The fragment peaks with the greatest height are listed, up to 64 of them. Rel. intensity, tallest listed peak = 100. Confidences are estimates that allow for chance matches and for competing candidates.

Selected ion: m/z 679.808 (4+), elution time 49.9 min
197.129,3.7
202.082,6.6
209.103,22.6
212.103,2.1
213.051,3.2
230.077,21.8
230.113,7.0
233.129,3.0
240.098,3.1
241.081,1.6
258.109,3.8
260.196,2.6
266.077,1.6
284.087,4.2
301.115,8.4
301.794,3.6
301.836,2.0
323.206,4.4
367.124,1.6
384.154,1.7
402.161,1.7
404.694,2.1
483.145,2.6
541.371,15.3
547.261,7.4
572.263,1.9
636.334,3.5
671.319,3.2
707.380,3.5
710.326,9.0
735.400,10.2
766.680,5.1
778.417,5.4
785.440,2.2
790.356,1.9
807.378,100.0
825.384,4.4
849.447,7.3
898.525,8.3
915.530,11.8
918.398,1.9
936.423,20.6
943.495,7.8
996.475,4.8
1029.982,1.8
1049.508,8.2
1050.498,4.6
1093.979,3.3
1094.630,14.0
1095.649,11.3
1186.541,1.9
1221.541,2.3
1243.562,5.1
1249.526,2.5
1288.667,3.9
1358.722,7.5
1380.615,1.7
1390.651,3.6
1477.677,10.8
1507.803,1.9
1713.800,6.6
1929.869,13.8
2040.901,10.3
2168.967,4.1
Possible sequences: {"NDATQEQTDVHSFGHLEPYAD[Dehydrated]GFR": "80%"}
Assigned peaks:
  547.261 y5
  710.326 y6
  807.378 y7
  936.423 y8
  1049.508 y9
  1186.541 y10
  1243.562 y11
  1390.651 y12
  1477.677 y13
  1713.800 y15
  1929.869 y17
  1093.979 y19++
  230.077 b2
  301.115 b3
  402.161 b4
  790.356 y7-NH3
  918.398 y8-H2O
  2040.901 y18-NH3
  2168.967 y19-H2O
  213.051 b2-NH3
  284.087 b3-NH3
  384.154 b4-H2O
  202.082 a2
  212.103 int TQ-H2O
  230.113 int TQ
  240.098 int QE-H2O
  258.109 int QE

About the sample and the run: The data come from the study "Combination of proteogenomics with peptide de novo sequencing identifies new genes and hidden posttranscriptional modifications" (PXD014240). Sample origin: Sordaria macrospora. Conditions of this sample: strain: R19027 (wild type); genotype: wild type; genome: PRJNA391581; material: mycelium; time: 7 days; medium: BMM liquid medium; method: trypsin digestion, pH 8. The digestion used trypsin.